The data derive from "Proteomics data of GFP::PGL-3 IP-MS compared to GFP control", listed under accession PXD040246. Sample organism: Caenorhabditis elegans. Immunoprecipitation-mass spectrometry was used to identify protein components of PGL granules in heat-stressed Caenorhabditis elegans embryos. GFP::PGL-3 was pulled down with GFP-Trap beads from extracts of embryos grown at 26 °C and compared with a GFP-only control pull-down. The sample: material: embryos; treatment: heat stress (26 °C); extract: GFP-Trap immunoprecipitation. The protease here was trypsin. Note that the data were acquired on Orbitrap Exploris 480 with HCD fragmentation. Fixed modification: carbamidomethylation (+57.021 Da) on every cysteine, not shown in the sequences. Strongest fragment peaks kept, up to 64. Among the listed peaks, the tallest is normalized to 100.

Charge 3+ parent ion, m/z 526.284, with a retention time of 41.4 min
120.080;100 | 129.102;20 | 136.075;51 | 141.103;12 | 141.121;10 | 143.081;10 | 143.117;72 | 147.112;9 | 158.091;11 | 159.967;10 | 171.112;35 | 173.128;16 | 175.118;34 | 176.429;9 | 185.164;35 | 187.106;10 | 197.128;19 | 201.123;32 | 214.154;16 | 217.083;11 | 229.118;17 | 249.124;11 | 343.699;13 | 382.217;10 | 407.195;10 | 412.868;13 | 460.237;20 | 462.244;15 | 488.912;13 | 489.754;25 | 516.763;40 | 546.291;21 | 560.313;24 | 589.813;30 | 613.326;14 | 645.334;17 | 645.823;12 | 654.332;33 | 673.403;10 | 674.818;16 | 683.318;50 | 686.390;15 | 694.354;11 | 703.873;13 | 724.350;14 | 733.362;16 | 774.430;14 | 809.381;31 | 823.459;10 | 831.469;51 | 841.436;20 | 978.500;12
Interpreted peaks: 143.12 is a2; 831.47 is y8; 171.11 is b2; 175.12 is y1; 654.33 is y12²⁺; 589.81 is y11²⁺; 489.75 is y9²⁺; 560.31 is y5; 546.29 is y10²⁺; 645.33 is y12-H2O²⁺; 703.87 is y13²⁺; 978.50 is y9; 645.82 is y12-NH3²⁺; 158.09 is y1-NH3; 673.40 is y6
First choice: GLVESLM[+15.9949]GTLAEGKR [0.99]
Mods: oxidation on M7; Intensity explained: 35%; Bond coverage: 9 of 14; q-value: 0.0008; Residues the ladder does not order: G1-L2, G8-T9, A11-K14